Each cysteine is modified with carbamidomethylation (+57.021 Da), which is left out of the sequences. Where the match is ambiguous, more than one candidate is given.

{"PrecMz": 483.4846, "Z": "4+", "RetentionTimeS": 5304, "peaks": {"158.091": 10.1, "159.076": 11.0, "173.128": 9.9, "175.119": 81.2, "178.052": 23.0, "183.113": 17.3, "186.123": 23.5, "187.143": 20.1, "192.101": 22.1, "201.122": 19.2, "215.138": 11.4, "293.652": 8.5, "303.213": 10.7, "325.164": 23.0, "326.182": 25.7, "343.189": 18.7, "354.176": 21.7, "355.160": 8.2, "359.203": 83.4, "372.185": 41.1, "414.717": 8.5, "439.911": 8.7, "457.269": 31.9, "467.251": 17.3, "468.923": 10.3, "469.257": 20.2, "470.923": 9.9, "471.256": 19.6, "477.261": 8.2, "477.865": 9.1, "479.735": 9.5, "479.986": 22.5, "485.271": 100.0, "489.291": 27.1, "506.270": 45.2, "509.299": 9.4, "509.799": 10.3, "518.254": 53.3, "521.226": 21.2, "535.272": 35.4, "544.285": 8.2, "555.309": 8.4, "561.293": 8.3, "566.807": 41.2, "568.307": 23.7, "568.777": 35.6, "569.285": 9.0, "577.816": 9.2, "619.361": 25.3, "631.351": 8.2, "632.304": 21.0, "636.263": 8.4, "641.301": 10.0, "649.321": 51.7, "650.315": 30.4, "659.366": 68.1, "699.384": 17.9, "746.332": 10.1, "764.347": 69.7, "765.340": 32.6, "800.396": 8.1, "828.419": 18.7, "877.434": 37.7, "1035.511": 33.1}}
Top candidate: KGADIM[Oxidation]YTGTLDCWRK, confident, 99%
Chemical formula: C83H131N23O26S2; Error: +0.8 ppm; Share of listed intensity explained: 38%; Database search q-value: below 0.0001; Species: Mus musculus; Precursor neutral mass: 1929.909 Da
Fragment ions: 303.213 [y2 +RK], 489.291 [y3 +W], 649.321 [y4 +C], 325.164 [y4 2+], 764.347 [y5 +D], 877.434 [y6 +L], 518.254 [y8 2+ +GT], 568.777 [y9 2+ +T], 650.315 [y10 2+ +Y], 186.123 [b2 +KG], 372.185 [b4 +AD], 485.271 [b5 +I], 632.304 [b6 +M[Oxidation]], 746.332 [y5-H2O], 641.301 [y10-H2O 2+], 354.176 [b4-H2O], 355.160 [b4-NH3], 568.307 [b6-CH4SO]

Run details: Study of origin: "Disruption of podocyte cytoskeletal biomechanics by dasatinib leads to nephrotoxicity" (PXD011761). Origin (species): Mus musculus. Proteins were proteolysed with trypsin. What were the spectra measured on? Q Exactive.